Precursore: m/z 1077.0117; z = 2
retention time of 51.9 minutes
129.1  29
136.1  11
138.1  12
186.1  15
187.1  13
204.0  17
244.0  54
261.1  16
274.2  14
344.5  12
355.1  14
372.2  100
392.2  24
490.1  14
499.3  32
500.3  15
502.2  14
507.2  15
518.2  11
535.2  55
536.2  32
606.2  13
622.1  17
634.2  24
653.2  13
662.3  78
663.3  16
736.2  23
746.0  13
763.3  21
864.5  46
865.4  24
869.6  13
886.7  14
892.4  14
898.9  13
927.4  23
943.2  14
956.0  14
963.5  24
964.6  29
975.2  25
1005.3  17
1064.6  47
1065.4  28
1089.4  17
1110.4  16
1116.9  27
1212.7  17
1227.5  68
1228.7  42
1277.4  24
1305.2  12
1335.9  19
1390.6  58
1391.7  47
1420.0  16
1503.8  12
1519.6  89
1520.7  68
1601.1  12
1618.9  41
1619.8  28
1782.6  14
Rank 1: DQQYVEYYTVSDYPVRK (almost certain, 99%)
Mass error: -1.1 ppm | Matched intensity: 65% | Backbone bonds with an ion: 11 of 16 | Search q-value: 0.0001 | Taxon: Xenopus laevis | Residues whose order the peaks leave open: D1-Q2, S11-D12, P14-K17
Marked peaks:
| m/z | ion |
|---|---|
| 499.3 | y4 |
| 662.3 | y5 |
| 864.5 | y7 |
| 963.5 | y8 |
| 1064.6 | y9 |
| 1227.5 | y10 |
| 1390.6 | y11 |
| 1519.6 | y12 |
| 1618.9 | y13 |
| 244.0 | b2 |
| 372.2 | b3 |
| 535.2 | b4 |
| 634.2 | b5 |
| 763.3 | b6 |
| 1089.4 | b8 |
| 129.1 | y1-H2O |
| 355.1 | b3-NH3 |
| 518.2 | b4-NH3 |
| 507.2 | a4 |
| 606.2 | a5 |
| 136.1 | Imm-Y |
| 500.3 | y4 M+1 |
| 663.3 | y5 M+1 |
| 865.4 | y7 M+1 |
| 1065.4 | y9 M+1 |
| 1228.7 | y10 M+1 |
| 1391.7 | y11 M+1 |
| 1520.7 | y12 M+1 |
| 1619.8 | y13 M+1 |

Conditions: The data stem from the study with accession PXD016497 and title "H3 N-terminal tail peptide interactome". The sample originates from Xenopus laevis. Protease used: trypsin. MS/MS on Orbitrap Fusion, fragmentation by HCD. Fragments were measured at unit resolution, so match them within 0.5 m/z.